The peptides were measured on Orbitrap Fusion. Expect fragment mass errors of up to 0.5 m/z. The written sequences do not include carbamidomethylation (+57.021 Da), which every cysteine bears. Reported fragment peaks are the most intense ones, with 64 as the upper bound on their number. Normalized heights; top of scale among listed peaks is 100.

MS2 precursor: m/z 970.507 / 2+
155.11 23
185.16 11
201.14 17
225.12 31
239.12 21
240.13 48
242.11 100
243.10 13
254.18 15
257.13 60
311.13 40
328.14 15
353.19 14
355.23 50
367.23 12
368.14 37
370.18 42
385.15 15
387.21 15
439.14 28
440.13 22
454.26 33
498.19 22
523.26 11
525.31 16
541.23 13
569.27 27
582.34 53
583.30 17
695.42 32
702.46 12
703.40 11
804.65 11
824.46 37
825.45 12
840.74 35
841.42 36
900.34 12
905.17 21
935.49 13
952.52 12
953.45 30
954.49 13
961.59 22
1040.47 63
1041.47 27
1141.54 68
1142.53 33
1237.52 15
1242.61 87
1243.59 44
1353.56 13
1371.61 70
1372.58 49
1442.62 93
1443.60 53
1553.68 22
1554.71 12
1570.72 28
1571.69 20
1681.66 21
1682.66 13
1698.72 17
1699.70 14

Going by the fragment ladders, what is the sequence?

Precursor (2+) at m/z 970.507: neutral mass 1938.999 Da.

y-ion ladder, read starting at the C-terminus, from H2O plus a proton (19.018):
y? 155.11: +136.09 = a stretch that the mass alone does not identify
y? 254.18: +99.07 = V
y? 355.23: +101.05 = T
y? 454.26: +99.03 = V
y? 525.31: +71.05 = A
y? 582.34: +57.03 = G
y? 695.42: +113.08 = L/I
y? 824.46: +129.04 = E
y? 953.45: +128.99 = E
y? 1040.47: +87.02 = S
y? 1141.54: +101.07 = T
y? 1242.61: +101.07 = T
y? 1371.61: +129.00 = E
y? 1442.62: +71.01 = A
y? 1570.72: +128.10 = K/Q
y? 1698.72: +128.00 = K/Q
From: last y ion; to: whole peptide (MH+); difference: 241.29 = a mass that would fit K/Q + L/I

Starting from a proton (1.007), the b series reads from the N-terminus:
b2 242.11: +241.10 = a mass that would fit K/Q + L/I
b3 370.18: +128.07 = K/Q
b4 498.19: +128.01 = K/Q
b5 569.27: +71.08 = A
b? 900.34: +331.07 = a stretch that the mass alone does not identify

Combined: [241.10](K/Q)(K/Q)AETTSEELGAVTV[136.09]. These steps give only the mass of each gap. L stands for leucine or isoleucine, which have the same mass.

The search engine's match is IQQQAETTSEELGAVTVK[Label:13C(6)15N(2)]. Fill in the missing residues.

241.10 = IQ (calculated 241.143)
136.09 = K[Label:13C(6)15N(2)] (calculated 136.109)
Peptide mass: 1938.999 Da (calculated).

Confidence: 99%
Peak assignments: 155.11 is y1 +K[Label:13C(6)15N(2)] | 254.18 is y2 +V | 355.23 is y3 +T | 454.26 is y4 +V | 525.31 is y5 +A | 582.34 is y6 +G | 695.42 is y7 +L | 824.46 is y8 +E | 953.45 is y9 +E | 1040.47 is y10 +S | 1141.54 is y11 +T | 1242.61 is y12 +T | 1371.61 is y13 +E | 1442.62 is y14 +A | 1570.72 is y15 +Q | 1698.72 is y16 +Q | 242.11 is b2 +IQ | 370.18 is b3 +Q | 498.19 is b4 +Q | 569.27 is b5 +A | 900.34 is b8 +ETT | 935.49 is y9-H2O | 1353.56 is y13-H2O | 1553.68 is y15-NH3 | 225.12 is b2-NH3 | 353.19 is b3-NH3 | 541.23 is a5 | 961.59 is prec-H2O²⁺ | 583.30 is y6 iso1 | 825.45 is y8 iso1 | 954.49 is y9 iso1 | 1041.47 is y10 iso1 | 1142.53 is y11 iso1 | 1243.59 is y12 iso1 | 1372.58 is y13 iso1 | 1443.60 is y14 iso1 | 1554.71 is y15-NH3 iso1 | 1571.69 is y15 iso1 | 1699.70 is y16 iso1